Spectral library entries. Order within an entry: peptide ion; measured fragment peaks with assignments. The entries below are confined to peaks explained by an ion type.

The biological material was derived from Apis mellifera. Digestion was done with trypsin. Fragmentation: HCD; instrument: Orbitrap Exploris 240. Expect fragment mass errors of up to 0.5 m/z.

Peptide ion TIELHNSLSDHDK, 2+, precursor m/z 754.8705
129.18 9 y1-H2O
147.17 13 y1
187.23 100 a2
215.22 48 b2
244.19 10 y2-H2O
262.18 16 y2
344.23 35 b3
399.30 24 y3
400.30 8 y3 isotope
514.29 8 y4
526.79 5 y9++
566.35 10 a5
583.41 8 y10++ or y5-H2O
594.36 7 b5
601.37 12 y5
697.41 8 y6-NH3
708.37 7 b6
801.48 11 y7
802.43 7 y7 isotope
897.46 8 y8-H2O
915.50 23 y8
916.48 14 y8 isotope
1052.55 18 y9
1053.59 8 y9 isotope
1165.70 8 y10
1166.67 5 y10 isotope
1294.75 6 y11
1295.72 6 y11 isotope
Est. probability: 99%